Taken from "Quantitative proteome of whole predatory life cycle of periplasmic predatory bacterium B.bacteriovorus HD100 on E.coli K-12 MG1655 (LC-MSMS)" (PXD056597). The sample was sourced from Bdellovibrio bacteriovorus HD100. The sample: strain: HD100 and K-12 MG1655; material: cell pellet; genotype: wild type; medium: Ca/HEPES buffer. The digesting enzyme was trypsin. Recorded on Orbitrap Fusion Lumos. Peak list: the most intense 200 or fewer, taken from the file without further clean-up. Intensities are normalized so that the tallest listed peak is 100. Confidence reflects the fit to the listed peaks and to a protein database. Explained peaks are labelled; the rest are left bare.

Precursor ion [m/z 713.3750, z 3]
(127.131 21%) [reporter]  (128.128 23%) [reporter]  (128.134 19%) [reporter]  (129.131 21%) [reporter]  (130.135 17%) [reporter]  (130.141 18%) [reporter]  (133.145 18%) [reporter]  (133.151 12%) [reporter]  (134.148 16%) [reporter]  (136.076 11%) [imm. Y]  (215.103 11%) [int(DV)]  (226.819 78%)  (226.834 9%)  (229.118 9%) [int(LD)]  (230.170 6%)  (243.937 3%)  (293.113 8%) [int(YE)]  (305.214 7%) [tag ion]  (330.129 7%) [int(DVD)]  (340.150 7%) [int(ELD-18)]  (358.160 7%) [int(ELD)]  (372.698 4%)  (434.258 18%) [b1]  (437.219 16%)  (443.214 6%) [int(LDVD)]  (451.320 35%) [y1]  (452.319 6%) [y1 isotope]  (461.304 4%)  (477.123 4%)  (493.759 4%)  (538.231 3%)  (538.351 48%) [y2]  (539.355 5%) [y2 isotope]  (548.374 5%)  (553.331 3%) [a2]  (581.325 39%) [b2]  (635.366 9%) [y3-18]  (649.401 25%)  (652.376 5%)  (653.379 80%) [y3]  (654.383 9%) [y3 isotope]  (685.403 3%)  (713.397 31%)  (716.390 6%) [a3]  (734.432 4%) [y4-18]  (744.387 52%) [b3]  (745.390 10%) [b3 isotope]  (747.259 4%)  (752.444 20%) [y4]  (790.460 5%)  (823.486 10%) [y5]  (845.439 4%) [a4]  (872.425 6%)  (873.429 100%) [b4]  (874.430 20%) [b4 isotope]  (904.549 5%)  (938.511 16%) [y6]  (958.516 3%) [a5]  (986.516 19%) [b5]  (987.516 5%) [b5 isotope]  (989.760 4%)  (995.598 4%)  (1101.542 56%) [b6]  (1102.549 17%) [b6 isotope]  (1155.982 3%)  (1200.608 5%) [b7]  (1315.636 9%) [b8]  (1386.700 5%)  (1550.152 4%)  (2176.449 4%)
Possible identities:
#1 (tmtpro)-EFYELDVDAVDSK(tmtpro), probability 99%
Modifications: a TMTpro tag on the N-terminus and a TMTpro tag on K13; Elemental formula: C84[13C]14H150N16[15N]4O32; Mass error: -2.1 ppm; Intensity explained: 78%; Bond coverage: 12 of 12; From protein: Capsular polysaccharide synthesis enzyme Cap5F (capF, Q6MME1); Species: Bdellovibrio bacteriovorus; Precursor neutral mass: 2137.103 Da; Stretches of unproven order: none